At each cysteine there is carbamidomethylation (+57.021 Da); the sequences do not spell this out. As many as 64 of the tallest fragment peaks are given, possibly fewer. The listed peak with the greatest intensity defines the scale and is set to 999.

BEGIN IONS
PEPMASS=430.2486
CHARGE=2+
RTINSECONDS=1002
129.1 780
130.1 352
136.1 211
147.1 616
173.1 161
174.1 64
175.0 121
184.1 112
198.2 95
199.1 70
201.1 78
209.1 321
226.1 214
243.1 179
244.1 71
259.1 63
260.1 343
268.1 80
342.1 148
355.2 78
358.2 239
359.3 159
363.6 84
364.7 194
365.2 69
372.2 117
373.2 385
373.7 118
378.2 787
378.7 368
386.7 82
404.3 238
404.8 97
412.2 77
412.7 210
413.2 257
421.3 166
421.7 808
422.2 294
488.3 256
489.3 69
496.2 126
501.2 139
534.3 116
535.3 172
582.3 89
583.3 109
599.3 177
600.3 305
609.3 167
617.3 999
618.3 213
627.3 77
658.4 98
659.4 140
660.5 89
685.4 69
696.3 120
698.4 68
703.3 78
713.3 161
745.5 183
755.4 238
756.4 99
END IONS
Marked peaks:
| m/z | ion |
|---|---|
| 147.1 | y(1) +K |
| 260.1 | y(2) +L |
| 359.3 | y(3) +V |
| 488.3 | y(4) +E |
| 617.3 | y(5) +E |
| 745.5 | y(6) +K |
| 373.2 | y(6)^2 |
| 243.1 | b(2) +NK |
| 372.2 | b(3) +E |
| 501.2 | b(4) +E |
| 600.3 | b(5) +V |
| 713.3 | b(6) +L |
| 129.1 | y(1)-18 |
| 599.3 | y(5)-18 |
| 226.1 | b(2)-17 |
| 355.2 | b(3)-17 |
| 582.3 | b(5)-18 |
| 583.3 | b(5)-17 |
| 696.3 | b(6)-17 |
| 685.4 | a(6) |
| 421.7 | parent-18^2 |
| 489.3 | y(4) isotope |
| 618.3 | y(5) isotope |
Best hit: NKEEVLK, 90%
Chemical formula: C37H66N10O13
Theoretical neutral mass: 858.4811 Da
Explained intensity: 50%
Cleavages seen: 6 of 6
Measured neutral mass: 858.483 Da

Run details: The sample originates from Homo sapiens. Enzyme: trypsin. MS instrument: Orbitrap Fusion Lumos | fragmentation: HCD. Expect fragment mass errors of up to 0.5 m/z.